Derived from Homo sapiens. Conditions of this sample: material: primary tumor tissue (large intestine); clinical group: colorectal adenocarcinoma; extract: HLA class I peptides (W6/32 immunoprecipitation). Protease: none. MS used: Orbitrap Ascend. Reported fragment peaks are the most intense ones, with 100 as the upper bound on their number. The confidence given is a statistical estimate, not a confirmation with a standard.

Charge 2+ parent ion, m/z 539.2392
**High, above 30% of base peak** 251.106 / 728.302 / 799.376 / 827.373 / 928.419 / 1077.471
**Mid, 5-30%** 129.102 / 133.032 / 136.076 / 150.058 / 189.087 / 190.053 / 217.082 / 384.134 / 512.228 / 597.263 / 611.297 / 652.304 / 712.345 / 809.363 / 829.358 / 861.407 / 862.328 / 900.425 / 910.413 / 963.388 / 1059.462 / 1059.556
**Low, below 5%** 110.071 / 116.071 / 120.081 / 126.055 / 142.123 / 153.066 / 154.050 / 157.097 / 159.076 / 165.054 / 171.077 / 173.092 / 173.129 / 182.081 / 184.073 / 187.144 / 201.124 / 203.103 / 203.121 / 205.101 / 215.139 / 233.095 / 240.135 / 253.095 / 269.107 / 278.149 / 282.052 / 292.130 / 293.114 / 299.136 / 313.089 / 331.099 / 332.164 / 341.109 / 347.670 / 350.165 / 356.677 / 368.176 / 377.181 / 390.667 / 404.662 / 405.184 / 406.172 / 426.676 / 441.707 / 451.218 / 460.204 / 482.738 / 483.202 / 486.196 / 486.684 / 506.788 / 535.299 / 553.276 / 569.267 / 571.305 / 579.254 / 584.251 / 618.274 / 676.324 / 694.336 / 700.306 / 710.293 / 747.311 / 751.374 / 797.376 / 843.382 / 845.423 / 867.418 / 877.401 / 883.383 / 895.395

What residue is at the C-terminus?
M, methionine.

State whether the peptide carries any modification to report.
No, there is none to report.

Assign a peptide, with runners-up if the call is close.
SEKDHMVTM
ID confidence: 0.99

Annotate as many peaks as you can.
110.071 [imm H], 150.058 [y1], 173.129 [int VT-CO], 189.087 [a2], 201.124 [int VT], 217.082 [b2], 233.095 [y2-H2O], 251.106 [y2], 253.095 [int DH], 269.107 [int HM], 299.136 [b5++], 332.164 [y3-H2O], 368.176 [int HMV], 384.134 [int DHM], 405.184 [b7-H2O++], 460.204 [b4], 483.202 [int DHMV], 512.228 [int KDHM], 569.267 [a5], 579.254 [b5-H2O], 597.263 [b5], 618.274 [y5], 700.306 [a6], 710.293 [b6-H2O], 728.302 [b6], 799.376 [a7], 809.363 [b7-H2O], 827.373 [b7], 843.382 [y7-H2O], 900.425 [a8], 910.413 [b8-H2O], 928.419 [b8], 1077.471 [precursor]

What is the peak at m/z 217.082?
mz=217.082; ion=b2; description=the first 2 residues (SE), charge 1+

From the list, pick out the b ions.
b2, b4, b5, b6, b7 and b8.